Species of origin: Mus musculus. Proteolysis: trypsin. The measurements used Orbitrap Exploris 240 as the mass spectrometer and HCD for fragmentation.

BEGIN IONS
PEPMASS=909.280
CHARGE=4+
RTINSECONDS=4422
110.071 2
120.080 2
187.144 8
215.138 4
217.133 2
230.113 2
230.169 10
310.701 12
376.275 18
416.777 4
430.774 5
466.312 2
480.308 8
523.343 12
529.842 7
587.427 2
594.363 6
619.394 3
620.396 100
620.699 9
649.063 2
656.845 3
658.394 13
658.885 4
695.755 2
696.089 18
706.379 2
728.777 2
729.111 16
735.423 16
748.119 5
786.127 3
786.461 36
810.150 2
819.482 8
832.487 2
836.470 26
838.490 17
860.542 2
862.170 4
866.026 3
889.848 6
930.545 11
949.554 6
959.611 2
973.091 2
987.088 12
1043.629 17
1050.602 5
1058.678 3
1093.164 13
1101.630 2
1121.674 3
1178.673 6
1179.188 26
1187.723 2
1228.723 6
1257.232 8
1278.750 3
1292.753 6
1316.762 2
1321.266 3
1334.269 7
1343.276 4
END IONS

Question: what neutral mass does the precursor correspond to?
M = (m/z − 1.00728) × 4 = 3633.091 Da.

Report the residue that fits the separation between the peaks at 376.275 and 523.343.
The two peaks differ by 147.068; this matches phenylalanine (F), residue mass 147.068.

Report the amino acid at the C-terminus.
Lysine (K)

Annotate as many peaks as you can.
376.275 -> y1, 523.343 -> y2, 620.396 -> y3, 310.701 -> y3^2, 735.423 -> y4, 836.470 -> y5, 949.554 -> y6, 1050.602 -> y7, 587.427 -> b1, 860.542 -> b3, 430.774 -> b3^2, 959.611 -> b4, 480.308 -> b4^2, 1058.678 -> b5, 529.842 -> b5^2, 1187.723 -> b6, 594.363 -> b6^2, 1316.762 -> b7, 658.885 -> b7^2, 866.026 -> b9^2, 930.545 -> b10^2, 620.699 -> b10^3, 987.088 -> b11^2, 658.394 -> b11^3, 1043.629 -> b12^2, 696.089 -> b12^3, 1093.164 -> b13^2, 729.111 -> b13^3, 1121.674 -> b14^2, 748.119 -> b14^3, 1179.188 -> b15^2, 786.461 -> b15^3, 1228.723 -> b16^2, 819.482 -> b16^3, 1257.232 -> b17^2, 838.490 -> b17^3, 1292.753 -> b18^2, 862.170 -> b18^3, 1343.276 -> b19^2, 1334.269 -> b19-H2O^2, 187.144 -> int TI-CO, 215.138 -> int TI, 230.113 -> int GAT, 120.080 -> imm F, 230.169 -> intact tag

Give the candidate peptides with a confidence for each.
[+229.1629]-K[+229.1629]C[+57.0215]IVVEEGK[+229.1629]EILVGDVGATITDPFK[+229.1629]
Confidence: 99%

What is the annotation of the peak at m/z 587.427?
The identity of the m/z 587.427 peak is b1: the first residue (K), charge 1+.